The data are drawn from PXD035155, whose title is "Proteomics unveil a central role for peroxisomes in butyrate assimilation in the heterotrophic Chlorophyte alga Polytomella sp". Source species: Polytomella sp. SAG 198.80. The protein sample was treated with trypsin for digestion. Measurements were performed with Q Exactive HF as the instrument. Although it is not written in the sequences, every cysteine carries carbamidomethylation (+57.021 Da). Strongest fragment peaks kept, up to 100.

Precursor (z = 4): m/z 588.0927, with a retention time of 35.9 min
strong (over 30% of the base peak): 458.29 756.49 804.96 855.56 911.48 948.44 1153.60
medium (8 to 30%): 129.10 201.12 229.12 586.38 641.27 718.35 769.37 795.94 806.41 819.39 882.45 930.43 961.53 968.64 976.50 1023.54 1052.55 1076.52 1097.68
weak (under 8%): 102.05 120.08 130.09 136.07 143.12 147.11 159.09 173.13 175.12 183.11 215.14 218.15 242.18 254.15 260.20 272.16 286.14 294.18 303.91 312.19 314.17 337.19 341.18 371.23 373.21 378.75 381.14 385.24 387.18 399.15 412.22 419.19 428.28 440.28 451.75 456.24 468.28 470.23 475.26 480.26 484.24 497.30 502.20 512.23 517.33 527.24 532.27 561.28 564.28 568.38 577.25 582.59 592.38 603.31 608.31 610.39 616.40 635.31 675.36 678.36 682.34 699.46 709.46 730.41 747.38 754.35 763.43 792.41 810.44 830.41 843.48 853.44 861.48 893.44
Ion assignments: y1 147.11, y2 260.20, y4 458.29, y5 586.38, y6 699.46, y7 756.49, y7²⁺ 378.75, y8 855.56, y8²⁺ 428.28, y9 968.64, y10 1097.68, y15²⁺ 804.96, b2 229.12, b4 387.18, b7²⁺ 371.23, y1-H2O 129.10, y1-NH3 130.09, y2-H2O 242.18, y4-H2O 440.28, y5-H2O 568.38, y15-H2O²⁺ 795.94, b11-H2O²⁺ 561.28, b13-H2O²⁺ 682.34, a2 201.12, internal-TI 215.14, internal-TGI-H2O 254.15, internal-TGI 272.16, internal-PTI-H2O 294.18, internal-PTI 312.19, internal-TGII 385.24, internal-PGED 399.15, internal-PGEDI 512.23, immonium E 102.05
Interpretation: VETGIIKPGEDIEIVGLKPTIK
Confidence: very strong
Modifications: none | Chemical formula: C107H185N25O33 | Cleavages seen: 12 of 21 | From protein: Elongation factor Tu (PPAR00522_LOCUS2079, A0A7S0UPJ5) | Residues: 265-286 | Observed mass: 2348.342 Da